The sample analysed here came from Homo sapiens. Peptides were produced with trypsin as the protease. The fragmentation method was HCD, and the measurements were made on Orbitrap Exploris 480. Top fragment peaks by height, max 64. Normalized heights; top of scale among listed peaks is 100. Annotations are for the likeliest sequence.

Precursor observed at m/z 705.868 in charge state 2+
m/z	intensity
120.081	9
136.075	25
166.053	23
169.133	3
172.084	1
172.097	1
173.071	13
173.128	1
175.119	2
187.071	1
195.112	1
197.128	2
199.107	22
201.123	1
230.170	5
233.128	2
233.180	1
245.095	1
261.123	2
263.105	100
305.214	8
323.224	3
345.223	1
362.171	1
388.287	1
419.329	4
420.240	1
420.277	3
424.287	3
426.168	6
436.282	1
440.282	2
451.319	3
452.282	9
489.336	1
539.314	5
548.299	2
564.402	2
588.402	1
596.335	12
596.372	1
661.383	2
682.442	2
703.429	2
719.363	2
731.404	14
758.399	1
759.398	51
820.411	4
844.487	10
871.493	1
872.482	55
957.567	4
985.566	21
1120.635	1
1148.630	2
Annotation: 263.105 -> y2 | 872.482 -> b5 | 759.398 -> b4 | 136.075 -> immonium Y | 166.053 -> y1 | 199.107 -> y2-64 | 985.566 -> b6 | 731.404 -> a4 | 596.335 -> b3 | 844.487 -> a5 | 120.081 -> immonium F | 452.282 -> b1 | 305.214 -> whole tag | 426.168 -> y3 | 539.314 -> b2 | 957.567 -> a6 | 424.287 -> a1 | 1148.630 -> b7 | 233.128 -> int(YP-28) | 261.123 -> int(YP) | 1120.635 -> a7 | 245.095 -> y2-18 | 362.171 -> y3-64
Proposed peptides:
* (tmtpro)-FSGYLLYPM(ox) (good, 95%)
Mods: a TMTpro tag on the N-terminus and oxidation on M9 | Elemental formula: C62[13C]7H100N10[15N]2O17S | Calculated monoisotopic mass: 1409.7226 Da | Explained intensity: 84% | Cleavages seen: 8 of 8 | Source protein: Collagen alpha-1(VIII) chain (COL8A1, P27658) | Residues: 736-744 | Protein's organism: Homo sapiens | Termini: one end was not made by the enzyme